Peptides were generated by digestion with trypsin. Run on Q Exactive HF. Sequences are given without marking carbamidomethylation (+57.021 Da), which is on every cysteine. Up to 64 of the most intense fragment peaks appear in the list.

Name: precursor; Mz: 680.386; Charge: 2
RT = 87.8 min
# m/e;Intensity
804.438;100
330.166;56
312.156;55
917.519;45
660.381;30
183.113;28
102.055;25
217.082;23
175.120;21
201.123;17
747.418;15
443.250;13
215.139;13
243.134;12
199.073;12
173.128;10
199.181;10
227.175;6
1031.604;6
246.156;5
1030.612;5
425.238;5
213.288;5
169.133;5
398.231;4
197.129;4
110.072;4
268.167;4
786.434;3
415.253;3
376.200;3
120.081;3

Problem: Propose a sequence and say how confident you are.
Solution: LSELLGSPVAFAR
Conf.: near certain

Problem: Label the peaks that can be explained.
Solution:
y_1: 175.120
y_2: 246.156
y_6: 660.381
y_7: 747.418
y_8: 804.438
y_9: 917.519
y_10: 1030.612
b_2: 201.123
b_3: 330.166
b_4: 443.250
y_3-NH3: 376.200
y_8-H2O: 786.434
b_2-H2O: 183.113
b_3-H2O: 312.156
b_4-H2O: 425.238
a_2: 173.128
a_4: 415.253
int. PV-CO: 169.133
int. PV: 197.129
int. SE-H2O: 199.073
int. LL-CO: 199.181
int. EL-CO: 215.139
int. SE: 217.082
int. LL: 227.175
int. EL: 243.134
int. PVA: 268.167
imm E: 102.055
imm F: 120.081

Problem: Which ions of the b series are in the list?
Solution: b2, b3 and b4.

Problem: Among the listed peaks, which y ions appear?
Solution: y1, y2, y6, y7, y8, y9 and y10.